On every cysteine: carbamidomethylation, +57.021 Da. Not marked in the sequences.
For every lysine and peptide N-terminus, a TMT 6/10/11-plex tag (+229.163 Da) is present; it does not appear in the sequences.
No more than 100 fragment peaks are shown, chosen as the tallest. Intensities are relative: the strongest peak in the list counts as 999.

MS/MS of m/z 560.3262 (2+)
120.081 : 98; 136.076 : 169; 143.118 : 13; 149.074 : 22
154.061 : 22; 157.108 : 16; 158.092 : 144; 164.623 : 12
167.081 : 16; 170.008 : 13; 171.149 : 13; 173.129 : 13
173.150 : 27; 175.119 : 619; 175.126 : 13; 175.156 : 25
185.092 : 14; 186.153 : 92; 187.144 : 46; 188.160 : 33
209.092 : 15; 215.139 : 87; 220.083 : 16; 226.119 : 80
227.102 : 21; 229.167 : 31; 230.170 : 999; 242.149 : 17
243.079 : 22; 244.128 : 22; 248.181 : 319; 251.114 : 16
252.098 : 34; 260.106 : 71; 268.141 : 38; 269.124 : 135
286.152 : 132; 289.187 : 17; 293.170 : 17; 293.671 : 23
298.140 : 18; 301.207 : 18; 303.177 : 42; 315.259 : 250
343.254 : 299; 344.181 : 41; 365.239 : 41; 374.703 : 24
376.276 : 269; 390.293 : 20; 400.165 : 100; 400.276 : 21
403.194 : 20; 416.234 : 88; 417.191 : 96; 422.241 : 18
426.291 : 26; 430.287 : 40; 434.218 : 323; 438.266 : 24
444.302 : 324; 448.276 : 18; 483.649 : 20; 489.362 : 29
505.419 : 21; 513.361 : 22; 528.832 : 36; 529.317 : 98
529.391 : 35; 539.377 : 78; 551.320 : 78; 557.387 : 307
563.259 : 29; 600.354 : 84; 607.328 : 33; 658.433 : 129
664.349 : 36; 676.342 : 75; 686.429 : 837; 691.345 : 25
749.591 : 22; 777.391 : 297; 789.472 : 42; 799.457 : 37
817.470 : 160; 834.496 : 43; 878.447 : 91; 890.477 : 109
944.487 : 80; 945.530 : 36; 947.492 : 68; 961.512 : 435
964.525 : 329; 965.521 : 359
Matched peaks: y1 = 175.119, y2 = 303.177, y3 = 434.218, y4 = 563.259, y5 = 676.342, y6 = 777.391, b1 = 343.254, b2 = 444.302, b3 = 557.387, b4 = 686.429, b5 = 817.470, b6 = 945.530, y1-H2O = 157.108, y1-NH3 = 158.092, y2-NH3 = 286.152, y3-NH3 = 417.191, b2-H2O = 426.291, b3-H2O = 539.377, b5-H2O = 799.457, a1 = 315.259, a3 = 529.391, a4 = 658.433, a5 = 789.472, p-H2O²⁺ = 551.320, internal-TL-CO = 187.144, internal-TL = 215.139, internal-MQ = 260.106, internal-TLE = 344.181, tag ion = 230.170
Peptide call: LTLEMQR
Confidence: 90%
Modifications: only the fixed ones; Elemental formula: C45[13C]4H87N12[15N]O14S; Theoretical neutral mass: 1118.6321 Da; Explained intensity: 58%; Residues whose order the peaks leave open: none

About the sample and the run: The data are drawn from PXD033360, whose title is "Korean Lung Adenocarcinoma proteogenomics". Derived from Homo sapiens. Experimental condition: material: lung tissue; clinical group: never-smoker lung adenocarcinoma without EGFR or ALK alteration; extract: tryptic peptides, high-pH reversed-phase fraction, global proteome; fraction: 6. The protease used was trypsin. Instrument: Q Exactive (fragmentation by HCD).